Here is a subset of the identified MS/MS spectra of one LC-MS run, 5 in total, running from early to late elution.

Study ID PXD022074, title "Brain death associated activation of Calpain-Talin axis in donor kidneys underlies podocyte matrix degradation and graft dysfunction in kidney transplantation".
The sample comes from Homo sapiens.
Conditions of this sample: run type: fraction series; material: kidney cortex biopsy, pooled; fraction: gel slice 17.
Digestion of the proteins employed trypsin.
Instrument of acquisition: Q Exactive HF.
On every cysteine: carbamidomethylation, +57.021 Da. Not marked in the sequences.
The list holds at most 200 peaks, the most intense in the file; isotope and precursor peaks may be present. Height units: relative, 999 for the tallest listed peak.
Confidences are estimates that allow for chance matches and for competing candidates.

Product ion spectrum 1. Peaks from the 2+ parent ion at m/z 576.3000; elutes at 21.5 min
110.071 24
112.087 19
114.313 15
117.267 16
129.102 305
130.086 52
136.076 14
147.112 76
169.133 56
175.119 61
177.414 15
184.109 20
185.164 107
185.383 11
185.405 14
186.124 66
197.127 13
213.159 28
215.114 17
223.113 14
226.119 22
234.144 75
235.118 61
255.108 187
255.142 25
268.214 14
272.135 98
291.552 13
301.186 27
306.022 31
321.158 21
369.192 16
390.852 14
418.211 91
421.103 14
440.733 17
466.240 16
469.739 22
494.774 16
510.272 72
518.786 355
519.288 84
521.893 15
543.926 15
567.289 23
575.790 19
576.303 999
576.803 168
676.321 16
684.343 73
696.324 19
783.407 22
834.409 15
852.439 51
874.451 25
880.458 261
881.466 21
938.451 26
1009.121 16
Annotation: 175.12 -> y_1 +R, 684.34 -> y_8, 783.41 -> y_9 +V, 880.46 -> y_10 +P, 440.73 -> y_10^2, 518.79 -> y_11^2 +R, 272.14 -> b_2 +DR, 369.19 -> b_3 +P, 255.14 -> y_2-NH3, 466.24 -> y_5-NH3, 510.27 -> y_11-NH3^2, 255.11 -> b_2-NH3, 567.29 -> precursor-H2O^2, 169.13 -> internal PV-CO, 197.13 -> internal PV, 112.09 -> Imm-R-NH3, 519.29 -> y_11^2 13C, 881.47 -> y_10 13C
Peptide: DRPVGGSPGGPR [probable]
Taxon: Homo sapiens; Residues whose order the peaks leave open: G5-P11

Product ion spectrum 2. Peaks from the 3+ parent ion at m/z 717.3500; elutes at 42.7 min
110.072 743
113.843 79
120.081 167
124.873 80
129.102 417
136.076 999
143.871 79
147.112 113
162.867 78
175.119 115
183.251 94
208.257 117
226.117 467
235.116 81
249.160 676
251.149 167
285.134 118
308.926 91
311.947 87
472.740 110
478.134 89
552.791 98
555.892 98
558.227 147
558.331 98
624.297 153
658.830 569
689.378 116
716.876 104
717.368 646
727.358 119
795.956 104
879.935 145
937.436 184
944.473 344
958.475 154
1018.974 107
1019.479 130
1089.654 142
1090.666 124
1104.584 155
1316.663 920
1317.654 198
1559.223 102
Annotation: 175.12 -> y_1 +R, 558.33 -> y_5, 689.38 -> y_6 +M, 1104.58 -> y_10, 552.79 -> y_10^2, 1316.66 -> y_12 +PD, 658.83 -> y_12^2, 727.36 -> y_13^2 +H, 879.94 -> y_16^2 +SAF, 937.44 -> y_17^2 +D, 1018.97 -> y_18^2 +Y, 249.16 -> a_2, 235.12 -> internal HP, 285.13 -> internal FH, 110.07 -> Imm-H, 120.08 -> Imm-F, 136.08 -> Imm-Y, 1019.48 -> y_18^2 13C
Peptide: LYDSAFHPDTGEKMNVIGR [secure]
Taxon: Homo sapiens; Residues whose order the peaks leave open: S4-F6, P8-D9, T10-K13, N15-G18

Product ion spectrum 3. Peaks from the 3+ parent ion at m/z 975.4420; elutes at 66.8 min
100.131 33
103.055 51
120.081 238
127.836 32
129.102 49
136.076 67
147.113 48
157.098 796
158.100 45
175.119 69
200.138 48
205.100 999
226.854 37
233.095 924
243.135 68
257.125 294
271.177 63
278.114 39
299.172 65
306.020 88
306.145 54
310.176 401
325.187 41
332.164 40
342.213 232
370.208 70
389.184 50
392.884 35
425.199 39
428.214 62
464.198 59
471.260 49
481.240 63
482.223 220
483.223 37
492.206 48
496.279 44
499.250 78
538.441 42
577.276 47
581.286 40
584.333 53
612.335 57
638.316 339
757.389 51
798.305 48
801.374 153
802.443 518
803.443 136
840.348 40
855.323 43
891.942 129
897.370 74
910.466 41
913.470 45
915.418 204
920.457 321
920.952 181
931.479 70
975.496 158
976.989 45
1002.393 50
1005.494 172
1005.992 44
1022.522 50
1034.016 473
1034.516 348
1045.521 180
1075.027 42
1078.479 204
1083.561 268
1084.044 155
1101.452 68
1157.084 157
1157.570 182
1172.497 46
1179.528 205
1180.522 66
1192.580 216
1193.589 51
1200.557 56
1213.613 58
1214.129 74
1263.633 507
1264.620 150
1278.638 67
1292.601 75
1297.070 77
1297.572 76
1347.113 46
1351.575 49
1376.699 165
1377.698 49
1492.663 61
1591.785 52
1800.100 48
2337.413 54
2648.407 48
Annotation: 147.11 -> y_1 +K, 310.18 -> y_2 +Y, 425.20 -> y_3 +D, 482.22 -> y_4 +G, 581.29 -> y_5 +V, 638.32 -> y_6 +G, 801.37 -> y_7 +Y, 915.42 -> y_8 +N, 1078.48 -> y_9 +Y, 1179.53 -> y_10 +T, 1292.60 -> y_11 +L, 1591.79 -> y_14 +VAE, 1297.07 -> y_23^2, 233.10 -> b_2 +TM, 332.16 -> b_3 +V, 389.18 -> b_4 +G, 1172.50 -> b_21^2, 129.10 -> y_1-H2O, 205.10 -> a_2, 120.08 -> Imm-F, 136.08 -> Imm-Y, 483.22 -> y_4 13C, 1180.52 -> y_10 13C, 1297.57 -> y_23^2 13C
Peptide: TMVGFGPEDDHFVAELTYNYGVGDYK [secure]
Taxon: Homo sapiens; Residues whose order the peaks leave open: T1-M2, F5-F12, V13-E15

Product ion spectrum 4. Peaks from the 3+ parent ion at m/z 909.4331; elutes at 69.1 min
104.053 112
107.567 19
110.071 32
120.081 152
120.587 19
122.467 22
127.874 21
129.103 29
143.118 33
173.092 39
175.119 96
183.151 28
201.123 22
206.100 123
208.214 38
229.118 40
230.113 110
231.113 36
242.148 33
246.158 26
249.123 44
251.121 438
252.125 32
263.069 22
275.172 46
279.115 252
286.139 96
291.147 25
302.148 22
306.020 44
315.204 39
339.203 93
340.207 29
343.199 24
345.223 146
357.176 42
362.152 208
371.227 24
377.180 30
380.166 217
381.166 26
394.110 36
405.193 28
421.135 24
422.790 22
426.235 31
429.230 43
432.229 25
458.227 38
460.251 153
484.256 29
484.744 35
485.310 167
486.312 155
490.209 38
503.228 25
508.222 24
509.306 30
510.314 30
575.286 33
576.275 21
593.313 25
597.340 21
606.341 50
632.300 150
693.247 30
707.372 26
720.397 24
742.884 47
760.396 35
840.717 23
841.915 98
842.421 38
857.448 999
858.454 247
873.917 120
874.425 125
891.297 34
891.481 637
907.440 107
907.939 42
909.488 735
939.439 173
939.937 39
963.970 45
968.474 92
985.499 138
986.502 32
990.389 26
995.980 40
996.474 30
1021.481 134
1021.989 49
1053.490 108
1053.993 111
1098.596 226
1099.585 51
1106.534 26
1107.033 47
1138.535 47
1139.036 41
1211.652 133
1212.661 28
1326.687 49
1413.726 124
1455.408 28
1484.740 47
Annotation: 175.12 -> y_1 +R, 246.16 -> y_2 +A, 345.22 -> y_3 +V, 460.25 -> y_4 +D, 575.29 -> y_5 +D, 632.30 -> y_6 +G, 760.40 -> y_7 +K, 857.45 -> y_8 +P, 429.23 -> y_8^2, 985.50 -> y_9 +Q, 1098.60 -> y_10 +L, 1211.65 -> y_11 +I, 606.34 -> y_11^2, 1326.69 -> y_12 +D, 1413.73 -> y_13 +S, 707.37 -> y_13^2, 1484.74 -> y_14 +A, 742.88 -> y_14^2, 873.92 -> y_16^2 +DM[+15.9949], 939.44 -> y_17^2 +M, 995.98 -> y_18^2 +L, 1053.49 -> y_19^2 +D, 1138.54 -> y_21^2 +GI, 279.12 -> b_2 +MF, 380.17 -> b_3 +T, 508.22 -> b_5 +AG, 968.47 -> y_9-NH3, 484.26 -> y_9-H2O^2, 484.74 -> y_9-NH3^2, 597.34 -> y_11-H2O^2, 841.92 -> y_16-CH4SO^2, 907.44 -> y_17-CH4SO^2, 362.15 -> b_3-H2O, 490.21 -> b_5-H2O, 251.12 -> a_2, 173.09 -> internal TA, 201.12 -> internal ID-CO, 229.12 -> internal ID, 230.11 -> internal TAG, 231.11 -> internal FT-H2O, 242.15 -> internal LQ, 249.12 -> internal FT, 263.07 -> internal DM[+15.9949], 286.14 -> internal GID, 339.20 -> internal LQP, 343.20 -> internal TAGI, 357.18 -> internal AGID, 377.18 -> internal FTAG, 394.11 -> internal MDM[+15.9949], 421.14 -> internal DM[+15.9949]AS, 104.05 -> Imm-M, 120.08 -> Imm-F, 252.13 -> a_2 13C, 340.21 -> internal LQP 13C, 381.17 -> b_3 13C, 842.42 -> y_16-CH4SO^2 13C, 858.45 -> y_8 13C, 874.43 -> y_16^2 13C, 907.94 -> y_17-CH4SO^2 13C, 939.94 -> y_17^2 13C, 986.50 -> y_9 13C, 996.47 -> y_18^2 13C, 1053.99 -> y_19^2 13C, 1139.04 -> y_21^2 13C, 1212.66 -> y_11 13C
Peptide: MFTAGIDLMDM[+15.9949]ASDILQPKGDDVAR [probable]; else MFTAGIDLM[+15.9949]DMASDILQPKGDDVAR [outside chance]
The fragments leave the site open.
Taxon: Homo sapiens; Residues whose order the peaks leave open: M1-F2, D10-M11

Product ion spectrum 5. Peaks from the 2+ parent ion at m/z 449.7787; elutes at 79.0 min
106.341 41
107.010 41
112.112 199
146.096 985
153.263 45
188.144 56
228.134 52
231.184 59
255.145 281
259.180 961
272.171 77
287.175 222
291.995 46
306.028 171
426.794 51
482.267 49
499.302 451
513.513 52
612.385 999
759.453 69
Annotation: 499.30 -> y_5, 612.39 -> y_6 +L, 287.18 -> b_3 +TGK, 482.27 -> y_5-NH3, 259.18 -> a_3
Peptide: TGKLGPGLR [probable]
Taxon: Homo sapiens; Residues whose order the peaks leave open: T1-K3, G5-R9